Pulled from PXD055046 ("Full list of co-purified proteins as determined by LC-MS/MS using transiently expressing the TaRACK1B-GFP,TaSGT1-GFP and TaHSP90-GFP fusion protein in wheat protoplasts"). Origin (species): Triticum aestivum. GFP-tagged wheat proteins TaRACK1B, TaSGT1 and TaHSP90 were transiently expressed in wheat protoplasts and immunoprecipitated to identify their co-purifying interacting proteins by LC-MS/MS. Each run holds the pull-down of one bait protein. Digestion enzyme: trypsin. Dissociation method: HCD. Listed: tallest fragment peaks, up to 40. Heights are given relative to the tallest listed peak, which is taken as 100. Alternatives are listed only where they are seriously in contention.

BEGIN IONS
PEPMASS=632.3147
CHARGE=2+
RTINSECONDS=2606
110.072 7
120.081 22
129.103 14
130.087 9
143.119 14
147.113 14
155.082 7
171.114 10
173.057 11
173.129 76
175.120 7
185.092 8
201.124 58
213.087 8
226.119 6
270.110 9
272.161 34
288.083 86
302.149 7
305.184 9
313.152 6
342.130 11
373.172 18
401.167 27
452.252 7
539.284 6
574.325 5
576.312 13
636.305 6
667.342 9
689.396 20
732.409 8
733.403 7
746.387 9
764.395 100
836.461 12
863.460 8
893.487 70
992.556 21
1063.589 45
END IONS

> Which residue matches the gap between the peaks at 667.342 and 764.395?
The gap equals 97.053 and corresponds to proline (P), which has a residue mass of 97.053.

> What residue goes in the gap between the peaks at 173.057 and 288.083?
The difference is 115.026, which corresponds to aspartate (D), residue mass 115.027.

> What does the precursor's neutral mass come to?
Neutral mass = 2 × (m/z − 1.00728) = 1262.615 Da.

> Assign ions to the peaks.
y1 +K 147.11, y3 +TG 305.18, y4 +F 452.25, y5 +S 539.28, y7 +GA 667.34, y8 +P 764.40, y9 +V 863.46, b2 +DG 173.06, b3 +D 288.08, b4 +L 401.17, y1-H2O 129.10, y1-NH3 130.09, y8-H2O 746.39, b7-H2O 636.31, a4 373.17, int(PGA) 226.12, int(PGAS) 313.15, imm. F 120.08

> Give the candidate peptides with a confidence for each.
{"DGDLVPGASFTGK": "secure"}